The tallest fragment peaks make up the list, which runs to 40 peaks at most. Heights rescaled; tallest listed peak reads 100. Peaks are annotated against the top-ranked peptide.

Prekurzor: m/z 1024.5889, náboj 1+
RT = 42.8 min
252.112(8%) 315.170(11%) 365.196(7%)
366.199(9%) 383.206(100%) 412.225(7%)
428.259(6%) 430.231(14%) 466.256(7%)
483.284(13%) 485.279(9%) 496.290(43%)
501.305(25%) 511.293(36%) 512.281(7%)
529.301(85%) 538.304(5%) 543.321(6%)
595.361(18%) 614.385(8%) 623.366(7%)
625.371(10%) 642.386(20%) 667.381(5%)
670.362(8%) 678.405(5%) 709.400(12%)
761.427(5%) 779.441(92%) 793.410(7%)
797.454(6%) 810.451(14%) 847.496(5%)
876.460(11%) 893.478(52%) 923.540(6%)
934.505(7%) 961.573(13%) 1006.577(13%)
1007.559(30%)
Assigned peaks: {"y3 +HNL": 383.206, "y4 +I": 496.290, "y5 +V": 595.361, "y6 +N": 709.400, "y7 +T": 810.451, "y8 +L": 923.540, "b4": 430.231, "b5 +V": 529.301, "b6 +I": 642.386, "b7 +H": 779.441, "b8 +N": 893.478, "y3-H2O": 365.196, "b4-H2O": 412.225, "b5-H2O": 511.293, "b5-NH3": 512.281, "b7-H2O": 761.427, "b8-NH3": 876.460, "a5": 501.305, "a6": 614.385, "p-H2O": 1006.577, "p-NH3": 1007.559, "internal-HN": 252.112, "internal-TNV": 315.170, "internal-LTNV": 428.259}
Match: TLTNVIHNL - 99%
PTMs: none | Elemental formula: C45H77N13O14 | Monoisotopic mass: 1023.5713 Da | Matched intensity: 84% | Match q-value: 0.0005 | Protein's organism: Homo sapiens

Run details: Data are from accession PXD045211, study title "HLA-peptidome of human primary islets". Source organism: Homo sapiens. The experiment did not involve protease digestion of the sample. Instrument of acquisition: timsTOF SCP.